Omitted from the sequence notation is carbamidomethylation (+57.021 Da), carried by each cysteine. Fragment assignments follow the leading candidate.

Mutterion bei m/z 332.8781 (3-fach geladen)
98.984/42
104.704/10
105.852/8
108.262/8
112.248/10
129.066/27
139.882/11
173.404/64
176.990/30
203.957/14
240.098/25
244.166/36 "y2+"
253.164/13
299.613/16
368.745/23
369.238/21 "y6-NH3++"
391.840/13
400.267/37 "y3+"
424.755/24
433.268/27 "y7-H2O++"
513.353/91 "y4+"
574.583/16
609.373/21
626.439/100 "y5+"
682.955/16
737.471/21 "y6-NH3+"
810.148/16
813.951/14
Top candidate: IEQLLRPK, confident
Modifications: none
Calculated mass: 995.6128 Da
Share of listed intensity explained: 44%
Bonds covered: 4 of 7
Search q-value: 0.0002
Source protein: Ribonuclease G (rng, A0A0D8FY37)
Position in protein: 191-198

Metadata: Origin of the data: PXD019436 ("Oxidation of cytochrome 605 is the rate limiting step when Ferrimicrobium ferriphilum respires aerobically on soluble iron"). The biological material was derived from Ferrimicrobium acidiphilum DSM 19497. Recorded for this sample: strain: DSM 19497; material: cells. Enzymatic digestion was performed using trypsin. Instrument: Orbitrap Fusion, HCD.